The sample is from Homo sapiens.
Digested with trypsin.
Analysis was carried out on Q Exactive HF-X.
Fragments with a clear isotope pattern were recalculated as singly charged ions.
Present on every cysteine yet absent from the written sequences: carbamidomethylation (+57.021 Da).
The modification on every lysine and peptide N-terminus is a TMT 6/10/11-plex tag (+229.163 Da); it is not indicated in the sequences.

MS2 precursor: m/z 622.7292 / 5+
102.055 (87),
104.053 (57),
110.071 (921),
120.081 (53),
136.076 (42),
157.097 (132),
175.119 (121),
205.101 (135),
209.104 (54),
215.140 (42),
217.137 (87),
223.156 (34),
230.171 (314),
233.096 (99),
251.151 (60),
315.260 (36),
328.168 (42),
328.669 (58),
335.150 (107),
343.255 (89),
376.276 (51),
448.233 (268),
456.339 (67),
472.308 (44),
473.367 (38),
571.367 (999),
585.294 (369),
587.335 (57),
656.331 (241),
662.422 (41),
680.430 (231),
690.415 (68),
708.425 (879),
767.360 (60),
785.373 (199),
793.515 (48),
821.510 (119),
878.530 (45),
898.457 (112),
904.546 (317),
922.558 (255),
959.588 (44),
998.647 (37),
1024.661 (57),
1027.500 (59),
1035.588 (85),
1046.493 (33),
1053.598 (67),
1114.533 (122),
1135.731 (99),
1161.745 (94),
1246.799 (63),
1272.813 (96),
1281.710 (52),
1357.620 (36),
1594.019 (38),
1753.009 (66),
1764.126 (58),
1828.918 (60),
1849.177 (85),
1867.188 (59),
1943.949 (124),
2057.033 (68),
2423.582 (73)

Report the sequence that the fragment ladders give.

The uncharged mass of the precursor at m/z 622.7292 (5+) is 3108.610 Da.

y-ion series, C-terminus onward, starting at 19.018 (water plus a proton):
y1 175.119: +156.101 = R
y2 335.150: +160.031 = C(+57.02)
y3 448.233: +113.083 = L/I
y4 585.294: +137.061 = H
y5 656.331: +71.037 = A
y6 785.373: +129.042 = E
y7 898.457: +113.084 = L/I
y8 1027.500: +129.043 = E
y9 1114.533: +87.033 = S
y11 1357.620: +243.087 = tentatively D + Q, or E + N, or G + W, order unknown
y13 1828.918: +471.298 = tentatively K(+229.16) + N, order unknown
y14 1943.949: +115.031 = D
y15 2057.033: +113.084 = L/I
Interval from the last y ion to the full peptide (MH+): 1052.58 = an unread stretch

b series | from N-terminus | start H+ (1.007):
b1 343.255: +342.248 = L/I with the terminal +229.16
b2 456.339: +113.084 = L/I
b3 571.367: +115.028 = D
b4 708.425: +137.058 = H
b5 821.510: +113.085 = L/I
b6 922.558: +101.048 = T
b7 1053.598: +131.040 = M
b9 1281.710: +228.112 = tentatively D + L/I, or E + V, or M + P, order unknown
b11 1753.009: +471.299 = tentatively K(+229.16) + N, order unknown

So far the sequence reads LLDHLTMLD(471.299 Da)(243.087 Da)SELEAHLCR, with masses in place of the unread parts. L stands for leucine or isoleucine, which have the same mass.

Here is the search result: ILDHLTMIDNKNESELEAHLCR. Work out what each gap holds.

471.299 = NK[TMT6plex] (calculated 471.301)
243.087 = NE (calculated 243.086)
The whole peptide comes to 3108.610 Da, against 3108.610 measured.

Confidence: 0.99
Fragment annotation: 102.06 = Imm-E | 104.05 = Imm-M | 110.07 = Imm-H | 175.12 = y1 | 205.10 = TM-CO internal | 209.10 = AH internal | 215.14 = LT internal | 223.16 = HL-CO internal | 230.17 = intact tag | 233.10 = TM internal | 251.15 = HL internal | 315.26 = a1 | 328.67 = y5++ | 335.15 = y2 | 343.26 = b1 | 448.23 = y3 | 456.34 = b2 | 472.31 = NK internal | 571.37 = b3 | 585.29 = y4 | 587.34 = DNK internal | 656.33 = y5 | 680.43 = a4 | 690.42 = b4-H2O | 708.43 = b4 | 767.36 = y6-H2O | 785.37 = y6 | 793.52 = a5 | 821.51 = b5 | 898.46 = y7 | 904.55 = b6-H2O | 922.56 = b6 | 1027.50 = y8 | 1035.59 = b7-H2O | 1053.60 = b7 | 1114.53 = y9 | 1281.71 = b9 | 1357.62 = y11 | 1753.01 = b11 | 1828.92 = y13 | 1943.95 = y14 | 2057.03 = y15